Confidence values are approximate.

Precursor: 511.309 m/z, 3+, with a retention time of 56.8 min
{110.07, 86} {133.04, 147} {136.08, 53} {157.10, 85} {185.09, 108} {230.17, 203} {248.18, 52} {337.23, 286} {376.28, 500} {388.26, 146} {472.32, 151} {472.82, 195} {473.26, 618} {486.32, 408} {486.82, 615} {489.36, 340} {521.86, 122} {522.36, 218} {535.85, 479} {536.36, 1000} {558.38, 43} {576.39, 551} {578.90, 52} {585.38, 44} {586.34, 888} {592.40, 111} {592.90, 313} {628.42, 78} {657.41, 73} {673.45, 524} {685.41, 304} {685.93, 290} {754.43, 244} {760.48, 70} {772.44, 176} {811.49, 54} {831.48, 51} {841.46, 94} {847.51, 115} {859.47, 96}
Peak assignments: 376.28 is y1, 489.36 is y2, 576.39 is y3, 673.45 is y4, 337.23 is y4++, 760.48 is y5, 847.51 is y6, 473.26 is b3, 586.34 is b4, 685.41 is b5, 772.44 is b6, 859.47 is b7, 558.38 is y3-H2O, 754.43 is b6-H2O, 841.46 is b7-H2O, 657.41 is a5, 831.48 is a7, 157.10 is internal-SP-CO, 185.09 is internal-SP, 230.17 is tag ion
Peptide matches:
1) [TMT6plex]-AGDLVSSPSLK[TMT6plex] (confident)
PTMs: a TMT 6/10/11-plex tag on the N-terminus and a TMT 6/10/11-plex tag on K11 | Calculated mass: 1530.9023 Da | Matched intensity: 54% | Cleavages seen: 8 of 10 | Order taken from the database: A1-D3

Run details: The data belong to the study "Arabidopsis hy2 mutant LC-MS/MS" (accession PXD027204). Species sampled: Arabidopsis thaliana. Sample details: strain: Col-4; material: seedlings; genotype: wild type; medium: half-strength Murashige and Skoog, 1% sucrose, agar; fraction: 5. enzyme=trypsin. Acquisition: HCD on Orbitrap Fusion Lumos.